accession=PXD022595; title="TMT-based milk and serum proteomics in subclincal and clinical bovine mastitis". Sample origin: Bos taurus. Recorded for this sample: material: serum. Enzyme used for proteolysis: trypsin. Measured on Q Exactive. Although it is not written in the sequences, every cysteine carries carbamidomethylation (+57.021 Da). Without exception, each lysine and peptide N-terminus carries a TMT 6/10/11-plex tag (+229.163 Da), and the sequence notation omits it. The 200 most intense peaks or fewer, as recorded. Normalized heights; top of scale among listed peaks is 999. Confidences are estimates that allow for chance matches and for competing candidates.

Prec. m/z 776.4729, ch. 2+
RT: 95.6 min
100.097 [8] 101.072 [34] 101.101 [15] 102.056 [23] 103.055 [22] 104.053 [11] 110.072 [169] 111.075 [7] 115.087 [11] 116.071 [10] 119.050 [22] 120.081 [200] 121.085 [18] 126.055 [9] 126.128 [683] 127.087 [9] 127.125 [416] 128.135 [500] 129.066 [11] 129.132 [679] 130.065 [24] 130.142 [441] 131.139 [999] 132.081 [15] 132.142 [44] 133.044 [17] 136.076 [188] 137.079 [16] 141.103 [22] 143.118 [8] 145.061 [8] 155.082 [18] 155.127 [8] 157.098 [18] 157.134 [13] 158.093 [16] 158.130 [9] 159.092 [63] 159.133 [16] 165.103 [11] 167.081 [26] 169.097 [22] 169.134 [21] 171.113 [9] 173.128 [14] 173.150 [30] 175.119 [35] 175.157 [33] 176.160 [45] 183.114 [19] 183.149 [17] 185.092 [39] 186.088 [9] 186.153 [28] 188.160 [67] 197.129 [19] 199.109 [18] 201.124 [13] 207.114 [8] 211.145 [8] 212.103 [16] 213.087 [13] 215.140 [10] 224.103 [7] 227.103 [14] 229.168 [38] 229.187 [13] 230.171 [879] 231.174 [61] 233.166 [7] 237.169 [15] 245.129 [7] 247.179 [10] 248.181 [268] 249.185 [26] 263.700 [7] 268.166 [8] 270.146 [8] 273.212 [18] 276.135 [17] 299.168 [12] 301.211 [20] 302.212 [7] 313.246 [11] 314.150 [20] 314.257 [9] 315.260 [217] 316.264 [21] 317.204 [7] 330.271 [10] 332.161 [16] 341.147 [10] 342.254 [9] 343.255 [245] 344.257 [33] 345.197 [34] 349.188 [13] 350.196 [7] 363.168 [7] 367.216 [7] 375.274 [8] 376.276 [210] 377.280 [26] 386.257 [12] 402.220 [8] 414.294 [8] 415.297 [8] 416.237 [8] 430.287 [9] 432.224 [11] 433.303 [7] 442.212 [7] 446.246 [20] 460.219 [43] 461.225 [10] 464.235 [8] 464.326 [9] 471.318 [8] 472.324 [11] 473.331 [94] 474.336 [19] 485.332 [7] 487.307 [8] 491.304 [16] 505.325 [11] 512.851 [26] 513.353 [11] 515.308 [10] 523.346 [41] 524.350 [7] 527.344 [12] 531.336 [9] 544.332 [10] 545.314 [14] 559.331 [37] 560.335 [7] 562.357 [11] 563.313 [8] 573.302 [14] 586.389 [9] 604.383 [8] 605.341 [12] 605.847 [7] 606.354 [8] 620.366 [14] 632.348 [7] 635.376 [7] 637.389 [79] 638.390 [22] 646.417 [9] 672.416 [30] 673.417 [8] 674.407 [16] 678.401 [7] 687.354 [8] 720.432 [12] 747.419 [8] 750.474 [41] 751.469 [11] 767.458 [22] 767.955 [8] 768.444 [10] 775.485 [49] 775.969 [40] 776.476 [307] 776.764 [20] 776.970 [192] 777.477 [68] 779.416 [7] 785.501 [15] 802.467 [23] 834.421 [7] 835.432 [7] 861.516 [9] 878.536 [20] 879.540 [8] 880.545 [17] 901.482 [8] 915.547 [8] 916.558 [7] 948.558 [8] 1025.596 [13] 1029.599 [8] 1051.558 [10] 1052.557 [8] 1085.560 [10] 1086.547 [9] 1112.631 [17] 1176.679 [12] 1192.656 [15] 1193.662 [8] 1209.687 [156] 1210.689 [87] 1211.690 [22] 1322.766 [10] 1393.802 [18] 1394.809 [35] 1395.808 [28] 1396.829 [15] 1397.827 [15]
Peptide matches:
1) IPSFQINFK | 99%
Modifications: only the fixed ones
Calculated mass: 1550.9226 Da
Mass error: +5.5 ppm
From protein: Apolipoprotein B (APOB, E1BNR0)
Residues: 2617-2625
Stretches of unproven order: none
Fragment ions: 376.276 -> y1 | 523.346 -> y2 | 637.389 -> y3 | 750.474 -> y4 | 878.536 -> y5 | 1025.596 -> y6 | 1112.631 -> y7 | 1209.687 -> y8 | 605.341 -> y8^2 | 343.255 -> b1 | 527.344 -> b3 | 674.407 -> b4 | 802.467 -> b5 | 915.547 -> b6 | 1029.599 -> b7 | 620.366 -> y3-NH3 | 1192.656 -> y8-NH3 | 315.260 -> a1 | 646.417 -> a4 | 767.458 -> p-H2O^2 | 314.150 -> int(PSF-H2O) | 332.161 -> int(PSF) | 363.168 -> int(SFQ) | 460.219 -> int(PSFQ) | 573.302 -> int(PSFQI) | 101.072 -> immonium Q | 120.081 -> immonium F | 230.171 -> whole tag | 126.128 -> reporter | 127.125 -> reporter | 128.135 -> reporter | 129.132 -> reporter | 130.142 -> reporter | 131.139 -> reporter | 121.085 -> immonium F+i | 132.142 -> reporter+i | 231.174 -> whole tag+i | 316.264 -> a1+i | 344.257 -> b1+i | 377.280 -> y1+i | 461.225 -> int(PSFQ)+i | 524.350 -> y2+i | 605.847 -> y8^2+i | 638.390 -> y3+i | 767.955 -> p-H2O^2+i | 879.540 -> y5+i | 916.558 -> b6+i | 1193.662 -> y8-NH3+i | 1210.689 -> y8+i | 1211.690 -> y8+2i